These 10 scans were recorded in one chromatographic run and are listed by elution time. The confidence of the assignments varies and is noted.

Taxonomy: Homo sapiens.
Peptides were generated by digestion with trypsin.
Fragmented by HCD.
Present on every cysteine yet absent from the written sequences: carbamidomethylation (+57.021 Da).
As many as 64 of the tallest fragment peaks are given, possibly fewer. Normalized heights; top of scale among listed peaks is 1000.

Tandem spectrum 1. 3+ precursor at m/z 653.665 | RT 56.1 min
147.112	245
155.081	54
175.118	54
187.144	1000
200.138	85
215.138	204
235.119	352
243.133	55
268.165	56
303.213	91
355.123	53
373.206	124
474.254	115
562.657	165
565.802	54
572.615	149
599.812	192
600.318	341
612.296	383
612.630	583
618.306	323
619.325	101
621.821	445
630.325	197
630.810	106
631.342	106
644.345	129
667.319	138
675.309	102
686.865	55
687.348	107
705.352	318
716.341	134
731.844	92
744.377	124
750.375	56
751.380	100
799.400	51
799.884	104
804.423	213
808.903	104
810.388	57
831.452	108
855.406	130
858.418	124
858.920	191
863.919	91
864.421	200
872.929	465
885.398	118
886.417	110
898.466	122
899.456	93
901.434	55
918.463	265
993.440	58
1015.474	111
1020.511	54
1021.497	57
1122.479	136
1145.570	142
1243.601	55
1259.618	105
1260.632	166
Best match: TIEQNIN[+0.9840]NLNVSEADRK (55%) or TIEQN[+0.9840]INNLNVSEADRK (25%) or TIEQNINN[+0.9840]LNVSEADRK (15%)
Identified fragments, assuming the first: a_2 187.144; y_15^2+ 872.929; y_5-18 600.318; y_6 705.352; y_8 918.463; y_1 147.112; y_7 804.423; b_2 215.138; y_15-17^2+ 864.421; y_11 1260.632; y_10 1145.570; y_13^2+ 744.377; y_12^2+ 687.348; y_11^2+ 630.810; y_14-17^2+ 799.884; y_2 303.213; y_15-18^2+ 863.919; y_11-17 1243.601; y_8-17 901.434; int(IE) 243.133; y_14-18^2+ 799.400

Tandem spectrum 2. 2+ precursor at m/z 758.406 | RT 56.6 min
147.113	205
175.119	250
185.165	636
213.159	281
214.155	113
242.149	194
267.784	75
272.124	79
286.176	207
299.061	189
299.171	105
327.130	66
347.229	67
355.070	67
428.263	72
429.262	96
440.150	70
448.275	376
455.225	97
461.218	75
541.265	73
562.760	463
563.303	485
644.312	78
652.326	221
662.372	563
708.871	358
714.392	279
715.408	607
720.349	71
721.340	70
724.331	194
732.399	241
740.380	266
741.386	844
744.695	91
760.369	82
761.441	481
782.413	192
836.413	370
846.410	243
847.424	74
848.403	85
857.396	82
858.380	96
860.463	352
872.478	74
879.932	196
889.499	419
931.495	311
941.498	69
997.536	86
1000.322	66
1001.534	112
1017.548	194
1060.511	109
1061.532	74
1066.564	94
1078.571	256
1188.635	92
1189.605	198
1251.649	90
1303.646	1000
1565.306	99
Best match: VLNGN[+0.9840]QQVVDTSLK (60%) or VLN[+0.9840]GNQQVVDTSLK (35%)
Identified fragments, assuming the first: y_12 1303.646; a_2 185.165; y_6 662.372; y_5 563.303; y_7 761.441; y_8 889.499; y_4 448.275; y_13^2+ 708.871; b_2 213.159; y_12^2+ 652.326; y_1 147.113; y_11 1189.605; y_9 1017.548; y_8-17 872.478; y_3 347.229
Likely interfering peptide: YEM[+15.9949]FAQTLQQSR/2 at m/z 759.36, with y_1 175.119; b_3 440.150; y_6 732.399; y_7 860.463; y_8 931.495

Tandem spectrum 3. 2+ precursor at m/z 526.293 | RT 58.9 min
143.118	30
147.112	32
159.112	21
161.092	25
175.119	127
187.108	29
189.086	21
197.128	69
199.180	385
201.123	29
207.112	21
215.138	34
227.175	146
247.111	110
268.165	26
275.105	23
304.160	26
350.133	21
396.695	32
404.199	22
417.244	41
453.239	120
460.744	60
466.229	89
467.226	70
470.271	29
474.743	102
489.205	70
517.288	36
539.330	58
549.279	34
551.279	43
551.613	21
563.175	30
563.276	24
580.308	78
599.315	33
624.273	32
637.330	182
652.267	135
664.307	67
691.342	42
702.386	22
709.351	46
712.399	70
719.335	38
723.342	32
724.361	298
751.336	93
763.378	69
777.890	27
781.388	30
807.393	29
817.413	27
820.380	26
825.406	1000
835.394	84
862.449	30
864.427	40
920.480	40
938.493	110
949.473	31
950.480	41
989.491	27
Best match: LLTSGYLQ[+0.9840]R (99%)
Identified fragments: y_7 825.406; a_2 199.180; y_6 724.361; y_5 637.330; b_2 227.175; y_1 175.119; y_8 938.493; y_4 580.308; int(LT-18) 197.128; y_8-18^2+ 460.744; y_3 417.244; y_8-18 920.480; parent-18^2+ 517.288; int(LT) 215.138; y_7-18 807.393; y_2 304.160; int(TS-28) 161.092; y_4-17 563.276; y_7-18^2+ 404.199; int(TS) 189.086

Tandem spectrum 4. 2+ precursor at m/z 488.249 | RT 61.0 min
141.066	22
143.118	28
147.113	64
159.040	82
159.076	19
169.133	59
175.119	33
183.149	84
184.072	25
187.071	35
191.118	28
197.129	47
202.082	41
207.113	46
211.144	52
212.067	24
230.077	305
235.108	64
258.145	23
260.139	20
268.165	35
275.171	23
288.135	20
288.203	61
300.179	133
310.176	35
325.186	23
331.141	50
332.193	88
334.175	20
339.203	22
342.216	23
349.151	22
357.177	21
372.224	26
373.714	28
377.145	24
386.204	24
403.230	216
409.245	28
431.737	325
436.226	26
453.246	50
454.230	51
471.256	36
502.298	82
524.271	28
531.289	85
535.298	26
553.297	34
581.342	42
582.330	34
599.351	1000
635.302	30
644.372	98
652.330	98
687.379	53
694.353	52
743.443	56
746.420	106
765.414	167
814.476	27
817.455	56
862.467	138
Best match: [+43.0058]-DAFPVAGQK (99%)
Identified fragments: y_6 599.351; b_2 230.077; y_4 403.230; y_6^2+ 300.179; y_7 746.420; y_3 332.193; b_1 159.040; y_5 502.298; y_1 147.113; int(PV-28) 169.133; y_8 817.455; int(PVAGQ) 453.246; int(PV) 197.129; a_2 202.082; int(PVA) 268.165; y_6-17 582.330; y_7^2+ 373.714; b_2-18 212.067; b_3 377.145; y_4-17 386.204; y_2 275.171; y_2-17 258.145; int(PVAG) 325.186; a_3 349.151

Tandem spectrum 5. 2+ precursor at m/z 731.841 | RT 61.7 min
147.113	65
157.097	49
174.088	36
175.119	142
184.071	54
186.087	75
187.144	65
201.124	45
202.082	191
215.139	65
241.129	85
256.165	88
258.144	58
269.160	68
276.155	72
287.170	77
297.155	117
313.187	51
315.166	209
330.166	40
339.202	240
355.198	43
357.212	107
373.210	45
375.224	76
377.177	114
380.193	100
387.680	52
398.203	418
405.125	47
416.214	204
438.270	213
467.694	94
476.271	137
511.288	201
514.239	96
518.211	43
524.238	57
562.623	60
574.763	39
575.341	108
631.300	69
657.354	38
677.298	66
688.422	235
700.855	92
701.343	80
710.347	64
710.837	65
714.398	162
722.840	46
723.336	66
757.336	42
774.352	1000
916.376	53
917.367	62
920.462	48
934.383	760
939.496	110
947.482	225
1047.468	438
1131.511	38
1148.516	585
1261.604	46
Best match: [+43.0058]-GTLTLCPYHSDR (99%)
Identified fragments: y_6 774.352; y_7 934.383; y_9 1148.516; y_8 1047.468; b_4-18 398.203; b_3 315.166; b_4 416.214; b_5-18 511.288; b_2 202.082; y_1 175.119; b_3-18 297.155; y_3 377.177; y_4 514.239; y_7^2+ 467.694; a_3 287.170; y_10^2+ 631.300; parent-18^2+ iso1 723.336; y_5 677.298; int(TL) 215.139; int(TL-28) 187.144; y_8^2+ 524.238; b_2-18 184.071; y_7-18 916.376; y_6^2+ 387.680; y_10 1261.604; parent-18^2+ 722.840; y_9^2+ 574.763; a_2 174.088

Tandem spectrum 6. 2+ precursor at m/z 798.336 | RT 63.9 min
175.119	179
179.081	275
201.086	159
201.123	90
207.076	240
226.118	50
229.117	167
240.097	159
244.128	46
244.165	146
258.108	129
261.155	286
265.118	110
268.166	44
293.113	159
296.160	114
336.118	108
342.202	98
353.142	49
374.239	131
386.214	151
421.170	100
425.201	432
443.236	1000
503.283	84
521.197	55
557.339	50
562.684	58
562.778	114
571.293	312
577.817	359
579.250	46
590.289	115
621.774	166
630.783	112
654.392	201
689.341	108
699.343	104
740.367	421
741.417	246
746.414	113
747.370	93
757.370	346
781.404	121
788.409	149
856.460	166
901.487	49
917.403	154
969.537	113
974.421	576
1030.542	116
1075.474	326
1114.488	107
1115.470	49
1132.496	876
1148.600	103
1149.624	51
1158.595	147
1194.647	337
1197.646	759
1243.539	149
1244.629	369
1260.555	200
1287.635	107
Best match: [+43.0058]-YEQGTGCWQGPNR (99%)
Identified fragments: y_4 443.236; y_10 1132.496; y_8 974.421; y_6 757.370; y_9 1075.474; y_5 571.293; a_1 179.081; b_1 207.076; y_11 1260.555; y_1 175.119; y_11-18^2+ 621.774; int(EQ-18) 240.097; y_7 917.403; y_3 386.214; y_11-17 1243.539; int(EQ) 258.108; y_11^2+ 630.783; b_2 336.118; y_10-18 1114.488; b_4 521.197; y_10-17 1115.470

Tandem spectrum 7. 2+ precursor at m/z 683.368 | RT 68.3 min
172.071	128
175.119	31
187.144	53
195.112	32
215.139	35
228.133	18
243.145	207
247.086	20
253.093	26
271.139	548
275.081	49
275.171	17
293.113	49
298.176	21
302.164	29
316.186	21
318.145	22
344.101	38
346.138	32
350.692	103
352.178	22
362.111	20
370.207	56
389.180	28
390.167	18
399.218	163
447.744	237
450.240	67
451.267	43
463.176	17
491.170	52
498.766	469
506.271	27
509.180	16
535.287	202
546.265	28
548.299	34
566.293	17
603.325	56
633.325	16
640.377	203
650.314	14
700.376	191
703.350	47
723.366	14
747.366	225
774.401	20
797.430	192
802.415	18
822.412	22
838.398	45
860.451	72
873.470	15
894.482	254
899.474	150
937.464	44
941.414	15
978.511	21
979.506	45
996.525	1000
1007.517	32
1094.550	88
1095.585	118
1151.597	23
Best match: [+43.0058]-GAVVPPVHDIYR (99%)
Identified fragments: y_8 996.525; b_3 271.139; y_8^2+ 498.766; a_3 243.145; y_7 899.474; b_2 172.071; y_9 1095.585; y_7^2+ 450.240; b_4 370.207; y_5 703.350; y_8-17 979.506; y_3 451.267; y_9^2+ 548.299; int(PP) 195.112; y_1 175.119; int(PPVHD) 546.265; int(HD) 253.093; y_8-18 978.511; y_6 802.415; y_4 566.293

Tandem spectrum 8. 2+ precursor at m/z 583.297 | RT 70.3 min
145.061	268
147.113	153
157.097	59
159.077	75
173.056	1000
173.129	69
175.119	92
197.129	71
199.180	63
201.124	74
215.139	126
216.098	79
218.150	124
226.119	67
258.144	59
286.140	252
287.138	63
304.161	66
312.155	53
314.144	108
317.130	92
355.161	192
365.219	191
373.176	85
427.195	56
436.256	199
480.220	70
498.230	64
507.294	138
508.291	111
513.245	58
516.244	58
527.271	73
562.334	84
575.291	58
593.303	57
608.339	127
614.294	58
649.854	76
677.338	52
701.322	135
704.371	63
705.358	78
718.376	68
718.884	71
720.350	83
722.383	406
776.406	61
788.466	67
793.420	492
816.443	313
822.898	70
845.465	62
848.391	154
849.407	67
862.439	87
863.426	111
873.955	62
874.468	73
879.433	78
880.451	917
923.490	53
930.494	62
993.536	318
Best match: [+43.0058]-ELSANTAAFAK (99%)
Identified fragments: b_1 173.056; y_9 880.451; y_8 793.420; y_7 722.383; y_10 993.536; a_1 145.061; b_2 286.140; y_4 436.256; b_3-18 355.161; y_3 365.219; y_1 147.113; y_5 507.294; y_6 608.339; y_2 218.150; y_9-17 863.426; y_9-18 862.439; int(NT) 216.098; y_7-17 705.358; int(SA) 159.077; y_2-17 201.124; y_7-18 704.371; int(ANT) 287.138; a_2 258.144

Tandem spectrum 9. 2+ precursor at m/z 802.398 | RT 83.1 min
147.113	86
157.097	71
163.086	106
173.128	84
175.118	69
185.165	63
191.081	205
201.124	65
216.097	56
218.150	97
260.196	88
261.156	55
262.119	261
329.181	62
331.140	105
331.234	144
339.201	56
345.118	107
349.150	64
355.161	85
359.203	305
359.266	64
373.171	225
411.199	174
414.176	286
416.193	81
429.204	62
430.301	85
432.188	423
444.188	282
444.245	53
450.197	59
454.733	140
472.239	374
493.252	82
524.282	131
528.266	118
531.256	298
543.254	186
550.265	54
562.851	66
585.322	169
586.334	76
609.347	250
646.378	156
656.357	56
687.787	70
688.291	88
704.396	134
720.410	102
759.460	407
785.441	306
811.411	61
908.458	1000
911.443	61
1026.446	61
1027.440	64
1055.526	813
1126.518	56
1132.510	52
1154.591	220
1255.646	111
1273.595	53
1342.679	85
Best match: [+43.0058]-FASTVFPSDHIPSR (99%)
Identified fragments: y_8 908.458; y_9 1055.526; b_4-18 432.188; y_3 359.203; b_5-18 531.256; b_2 262.119; y_5 609.347; y_10 1154.591; b_1 191.081; y_8^2+ 454.733; y_9^2+ 528.266; y_11 1255.646; a_1 163.086; b_3-18 331.140; y_12 1342.679; int(TV-28) 173.128; y_1 175.118; int(TV) 201.124; b_3 349.150; y_7 811.411; b_4 450.197; int(PSDHI) 550.265; b_10 1132.510

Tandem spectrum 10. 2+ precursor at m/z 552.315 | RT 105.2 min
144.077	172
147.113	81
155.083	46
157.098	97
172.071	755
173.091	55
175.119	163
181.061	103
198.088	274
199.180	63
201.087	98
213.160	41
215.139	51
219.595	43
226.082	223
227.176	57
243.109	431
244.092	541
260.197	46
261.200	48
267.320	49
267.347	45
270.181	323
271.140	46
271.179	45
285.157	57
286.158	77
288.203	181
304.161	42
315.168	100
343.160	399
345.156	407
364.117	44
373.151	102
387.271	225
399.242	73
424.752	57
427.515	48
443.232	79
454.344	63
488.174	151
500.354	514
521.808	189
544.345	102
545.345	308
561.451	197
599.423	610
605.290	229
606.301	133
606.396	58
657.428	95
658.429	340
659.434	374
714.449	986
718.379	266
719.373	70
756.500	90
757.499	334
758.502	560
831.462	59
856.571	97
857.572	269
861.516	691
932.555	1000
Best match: [+43.0058]-QAFDVLVLR (99%)
Identified fragments: y_8 932.555; y_6 714.449; b_1 172.071; y_7 861.516; y_5 599.423; y_4 500.354; b_2 243.109; y_3 387.271; b_2-17 226.082; y_2 288.203; a_1 144.077; y_1 175.119; b_4-17 488.174; b_3-17 373.151; y_2-17 271.179; int(VL) 213.160